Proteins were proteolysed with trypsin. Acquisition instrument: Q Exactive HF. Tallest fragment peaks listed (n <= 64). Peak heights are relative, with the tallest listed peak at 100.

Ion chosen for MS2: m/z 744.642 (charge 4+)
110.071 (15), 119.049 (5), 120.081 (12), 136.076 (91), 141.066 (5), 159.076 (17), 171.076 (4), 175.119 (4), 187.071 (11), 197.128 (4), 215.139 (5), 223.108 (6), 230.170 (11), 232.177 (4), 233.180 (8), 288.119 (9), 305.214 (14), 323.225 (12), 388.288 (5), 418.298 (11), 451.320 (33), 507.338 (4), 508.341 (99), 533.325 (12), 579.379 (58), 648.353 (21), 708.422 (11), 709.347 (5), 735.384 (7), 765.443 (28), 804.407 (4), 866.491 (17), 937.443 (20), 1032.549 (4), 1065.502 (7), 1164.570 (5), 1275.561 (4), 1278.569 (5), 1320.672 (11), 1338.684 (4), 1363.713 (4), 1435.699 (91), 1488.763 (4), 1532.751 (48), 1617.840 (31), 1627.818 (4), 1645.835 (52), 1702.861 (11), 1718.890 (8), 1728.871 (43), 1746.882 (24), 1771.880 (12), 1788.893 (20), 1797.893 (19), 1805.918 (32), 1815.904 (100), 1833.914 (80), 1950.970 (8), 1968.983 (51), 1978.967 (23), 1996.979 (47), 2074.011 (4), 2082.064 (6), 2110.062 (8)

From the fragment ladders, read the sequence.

The precursor at m/z 744.642, charge 4+, has a neutral mass of 2974.539 Da.

y series | from C-terminus | start H2O + H+ (19.018):
y1 451.320: +432.302 = K(+304.21)
y2 508.341: +57.021 = G
y3 579.379: +71.038 = A
y4 708.422: +129.043 = E
y5 765.443: +57.021 = G
y6 866.491: +101.048 = T
Last y -> MH+ (whole peptide): 2109.06 = a gap, not read here

b ladder (N-terminus first), start = proton (1.007):
b1 418.298: +417.291 = L/I with the terminal +304.21
b2 533.325: +115.027 = D
b3 648.353: +115.028 = D
b4 735.384: +87.031 = S
b6 937.443: +202.059 = possibly A + M, or D + S
b7 1065.502: +128.059 = Q
b8 1164.570: +99.068 = V
b9 1320.672: +156.102 = R
b10 1435.699: +115.027 = D
b11 1532.751: +97.052 = P
b12 1645.835: +113.084 = L/I
b13 1746.882: +101.047 = T
b14 1833.914: +87.032 = S
b15 1996.979: +163.065 = Y
b16 2110.062: +113.083 = L/I

Reading, N- to C-terminus: [+304.2071]-LDDS<202.059>QVRDPLTSYLTGEAGK[+304.2071] (unresolved stretches are given as masses). Leu and Ile weigh the same, so both are written L.

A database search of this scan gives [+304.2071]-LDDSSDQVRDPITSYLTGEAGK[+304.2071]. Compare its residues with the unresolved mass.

Gap 202.059 -> SD (202.059)
Calculated mass 2974.538 Da; observed 2974.539 Da.

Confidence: almost certain
Peak labels: Y immonium at 136.076; internal TG-H2O at 141.066; internal TG at 159.076; internal GE at 187.071; internal IT-H2O at 197.128; internal IT at 215.139; internal TGE at 288.119; whole tag at 305.214; b1 at 418.298; y1 at 451.320; y2 at 508.341; b2 at 533.325; y3 at 579.379; b3 at 648.353; y4 at 708.422; b10-H2O²⁺ at 709.347; b4 at 735.384; y5 at 765.443; b5-H2O at 804.407; y6 at 866.491; b6 at 937.443; b7 at 1065.502; b8 at 1164.570; b9 at 1320.672; b10 at 1435.699; b11 at 1532.751; a12 at 1617.840; b12-H2O at 1627.818; b12 at 1645.835; a13 at 1718.890; b13-H2O at 1728.871; b13 at 1746.882; a14 at 1805.918; b14-H2O at 1815.904; b14 at 1833.914; a15 at 1968.983; b15-H2O at 1978.967; b15 at 1996.979; a16 at 2082.064; b16 at 2110.062